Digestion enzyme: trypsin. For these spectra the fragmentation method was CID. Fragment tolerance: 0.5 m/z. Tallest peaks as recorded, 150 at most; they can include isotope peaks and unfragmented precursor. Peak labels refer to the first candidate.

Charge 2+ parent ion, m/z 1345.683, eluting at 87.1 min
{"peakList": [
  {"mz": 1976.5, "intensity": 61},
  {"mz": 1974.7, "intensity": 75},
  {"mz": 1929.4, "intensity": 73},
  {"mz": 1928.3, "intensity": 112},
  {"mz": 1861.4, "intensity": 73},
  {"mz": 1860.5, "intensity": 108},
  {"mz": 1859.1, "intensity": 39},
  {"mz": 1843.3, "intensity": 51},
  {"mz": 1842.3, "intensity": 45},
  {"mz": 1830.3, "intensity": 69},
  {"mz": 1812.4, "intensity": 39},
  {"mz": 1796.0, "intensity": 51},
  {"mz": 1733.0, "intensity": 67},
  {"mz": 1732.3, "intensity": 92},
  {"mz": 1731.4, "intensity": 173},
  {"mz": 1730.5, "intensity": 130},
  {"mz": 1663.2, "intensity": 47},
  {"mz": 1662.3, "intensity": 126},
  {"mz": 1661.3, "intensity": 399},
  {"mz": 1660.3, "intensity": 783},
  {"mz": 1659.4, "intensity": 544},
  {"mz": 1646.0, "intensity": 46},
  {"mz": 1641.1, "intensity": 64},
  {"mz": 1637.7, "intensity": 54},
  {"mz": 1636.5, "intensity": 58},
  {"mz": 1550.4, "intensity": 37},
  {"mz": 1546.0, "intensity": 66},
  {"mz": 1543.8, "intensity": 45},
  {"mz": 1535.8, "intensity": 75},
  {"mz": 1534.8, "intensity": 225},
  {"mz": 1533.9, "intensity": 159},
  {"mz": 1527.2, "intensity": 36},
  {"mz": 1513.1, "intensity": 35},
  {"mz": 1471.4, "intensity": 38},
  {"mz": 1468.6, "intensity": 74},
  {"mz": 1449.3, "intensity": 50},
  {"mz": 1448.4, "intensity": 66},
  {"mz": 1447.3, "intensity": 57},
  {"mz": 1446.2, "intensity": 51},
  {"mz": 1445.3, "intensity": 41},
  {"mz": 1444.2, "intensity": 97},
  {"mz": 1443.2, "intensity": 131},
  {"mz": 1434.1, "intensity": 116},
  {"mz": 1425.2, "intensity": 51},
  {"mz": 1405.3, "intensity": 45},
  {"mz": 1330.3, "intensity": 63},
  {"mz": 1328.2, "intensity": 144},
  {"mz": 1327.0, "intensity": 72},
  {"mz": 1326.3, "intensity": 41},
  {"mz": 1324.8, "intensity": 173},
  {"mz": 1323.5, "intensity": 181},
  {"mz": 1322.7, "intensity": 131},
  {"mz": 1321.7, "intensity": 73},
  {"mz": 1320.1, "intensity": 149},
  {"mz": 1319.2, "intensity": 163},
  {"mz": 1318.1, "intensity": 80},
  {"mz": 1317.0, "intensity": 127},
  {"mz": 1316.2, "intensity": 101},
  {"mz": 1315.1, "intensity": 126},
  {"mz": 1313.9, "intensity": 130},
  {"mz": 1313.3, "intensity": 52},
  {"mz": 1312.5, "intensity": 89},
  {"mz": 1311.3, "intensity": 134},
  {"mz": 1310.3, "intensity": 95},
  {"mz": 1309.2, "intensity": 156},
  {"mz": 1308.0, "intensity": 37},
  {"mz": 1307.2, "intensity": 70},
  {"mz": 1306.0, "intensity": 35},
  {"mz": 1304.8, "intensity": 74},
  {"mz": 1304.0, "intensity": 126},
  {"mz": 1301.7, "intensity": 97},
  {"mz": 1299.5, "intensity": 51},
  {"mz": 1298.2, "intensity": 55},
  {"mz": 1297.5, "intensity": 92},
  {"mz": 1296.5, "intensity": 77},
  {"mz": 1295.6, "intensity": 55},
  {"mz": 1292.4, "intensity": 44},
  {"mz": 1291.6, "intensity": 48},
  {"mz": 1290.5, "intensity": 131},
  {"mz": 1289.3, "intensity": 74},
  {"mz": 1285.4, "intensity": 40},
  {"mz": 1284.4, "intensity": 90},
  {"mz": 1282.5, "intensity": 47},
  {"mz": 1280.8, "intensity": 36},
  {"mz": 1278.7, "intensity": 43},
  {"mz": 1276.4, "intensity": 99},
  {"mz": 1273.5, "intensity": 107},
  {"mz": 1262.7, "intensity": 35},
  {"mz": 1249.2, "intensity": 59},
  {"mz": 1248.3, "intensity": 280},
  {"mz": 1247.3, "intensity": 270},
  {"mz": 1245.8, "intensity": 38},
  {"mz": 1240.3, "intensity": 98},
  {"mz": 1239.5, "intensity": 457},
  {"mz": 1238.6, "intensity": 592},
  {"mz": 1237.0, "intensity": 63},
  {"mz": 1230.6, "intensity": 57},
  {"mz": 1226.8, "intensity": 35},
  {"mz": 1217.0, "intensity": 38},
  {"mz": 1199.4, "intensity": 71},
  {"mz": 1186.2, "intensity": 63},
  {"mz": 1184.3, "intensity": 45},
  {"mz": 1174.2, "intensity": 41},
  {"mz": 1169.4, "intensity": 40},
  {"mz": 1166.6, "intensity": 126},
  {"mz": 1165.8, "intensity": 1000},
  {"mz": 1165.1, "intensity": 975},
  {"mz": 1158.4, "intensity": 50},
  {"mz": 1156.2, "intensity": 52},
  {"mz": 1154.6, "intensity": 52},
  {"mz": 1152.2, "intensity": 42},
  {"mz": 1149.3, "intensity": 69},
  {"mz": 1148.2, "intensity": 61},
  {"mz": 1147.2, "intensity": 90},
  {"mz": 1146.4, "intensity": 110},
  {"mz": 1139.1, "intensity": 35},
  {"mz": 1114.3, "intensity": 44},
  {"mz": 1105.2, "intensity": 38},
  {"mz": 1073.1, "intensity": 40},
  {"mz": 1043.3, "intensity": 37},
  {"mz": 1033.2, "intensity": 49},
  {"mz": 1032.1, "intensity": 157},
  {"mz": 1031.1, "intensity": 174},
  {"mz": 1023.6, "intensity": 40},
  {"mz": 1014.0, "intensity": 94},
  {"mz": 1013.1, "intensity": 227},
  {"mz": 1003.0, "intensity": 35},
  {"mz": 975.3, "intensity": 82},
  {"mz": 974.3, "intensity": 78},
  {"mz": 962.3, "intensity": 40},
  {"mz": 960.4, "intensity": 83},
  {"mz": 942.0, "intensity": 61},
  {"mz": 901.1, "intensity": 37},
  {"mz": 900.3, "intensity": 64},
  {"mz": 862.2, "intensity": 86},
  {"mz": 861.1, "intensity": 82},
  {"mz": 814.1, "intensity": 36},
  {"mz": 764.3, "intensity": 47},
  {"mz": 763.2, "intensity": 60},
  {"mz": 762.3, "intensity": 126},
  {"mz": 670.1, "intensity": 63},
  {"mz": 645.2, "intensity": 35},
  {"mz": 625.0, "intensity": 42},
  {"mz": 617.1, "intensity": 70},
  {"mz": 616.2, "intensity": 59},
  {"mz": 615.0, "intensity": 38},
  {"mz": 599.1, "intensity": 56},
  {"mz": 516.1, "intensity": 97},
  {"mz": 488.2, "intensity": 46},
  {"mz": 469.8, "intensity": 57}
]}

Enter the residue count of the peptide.
Length: 25 residues.

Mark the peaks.
516.1  y4 or b5
615.0  y5
617.1  a6
762.3  y6
763.2  y6 isotope
861.1  y7
942.0  b9-H2O
974.3  y8
1013.1  b10-H2O
1014.0  b10-H2O isotope
1031.1  b10
1146.4  y10
1147.2  y10 isotope
1165.1  y22^2
1238.6  y23^2
1247.3  y11
1326.3  b13-H2O
1443.2  b14
1444.2  b14 isotope
1659.4  y15
1730.5  y16
1731.4  y16 isotope
1974.7  y18

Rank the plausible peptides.
ITFPGEADEAPDTVTGDIVFVLQQK
Confidence: 0.99

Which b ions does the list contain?
b10 and b14.

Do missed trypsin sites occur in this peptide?
Missed sites: 0.

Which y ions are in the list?
y5, y6, y7, y8, y10, y11, y15, y16, y18, y22 and y23.